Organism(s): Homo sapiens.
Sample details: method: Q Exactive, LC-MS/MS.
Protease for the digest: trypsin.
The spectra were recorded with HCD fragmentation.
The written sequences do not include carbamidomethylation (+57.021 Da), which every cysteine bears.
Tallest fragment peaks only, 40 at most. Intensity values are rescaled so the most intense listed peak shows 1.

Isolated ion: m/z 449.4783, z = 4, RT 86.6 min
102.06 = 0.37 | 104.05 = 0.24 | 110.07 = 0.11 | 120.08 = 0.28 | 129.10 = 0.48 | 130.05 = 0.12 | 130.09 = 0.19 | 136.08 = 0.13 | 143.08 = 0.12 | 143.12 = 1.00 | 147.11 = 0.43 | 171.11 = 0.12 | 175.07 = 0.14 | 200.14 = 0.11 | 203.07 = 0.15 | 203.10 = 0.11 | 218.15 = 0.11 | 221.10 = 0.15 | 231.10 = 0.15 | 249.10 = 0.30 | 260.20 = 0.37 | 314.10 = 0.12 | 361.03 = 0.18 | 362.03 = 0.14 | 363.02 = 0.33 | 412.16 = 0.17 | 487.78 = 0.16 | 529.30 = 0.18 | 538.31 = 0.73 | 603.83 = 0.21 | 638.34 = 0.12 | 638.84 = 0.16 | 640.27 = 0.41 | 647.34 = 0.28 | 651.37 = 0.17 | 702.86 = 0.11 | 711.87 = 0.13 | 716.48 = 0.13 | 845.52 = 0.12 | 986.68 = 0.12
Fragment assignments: 102.06 (imm E) | 104.05 (imm M) | 129.10 (y1-H2O) | 130.09 (y1-NH3) | 143.12 (a2) | 147.11 (y1) | 171.11 (b2) | 175.07 (internal-N(deam)S-CO) | 200.14 (y2-H2O) | 203.07 (internal-N(deam)S) | 203.10 (internal-TE-CO) | 218.15 (y2) | 231.10 (internal-TE) | 487.78 (y8^2) | 529.30 (y9-H2O^2) | 538.31 (y9^2) | 603.83 (y10^2) | 638.34 (y11-H2O^2) | 638.84 (y11-NH3^2) | 647.34 (y11^2) | 702.86 (y12-H2O^2) | 711.87 (y12^2) | 716.48 (y6) | 845.52 (y7)
Candidate: GLN(deam)SESMTEETLKRAK (near certain, 98%)
Elemental formula: C73H127N21O29S
Error: +0.6 ppm
Explained intensity: 65%
Protein match: Carbamoyl-phosphate synthase [ammonia], mitochondrial (CPS1, P31327)
Species: Homo sapiens
Observed mass: 1793.884 Da
Order not shown by the fragments: G1-L2, N3-S4, T11-R14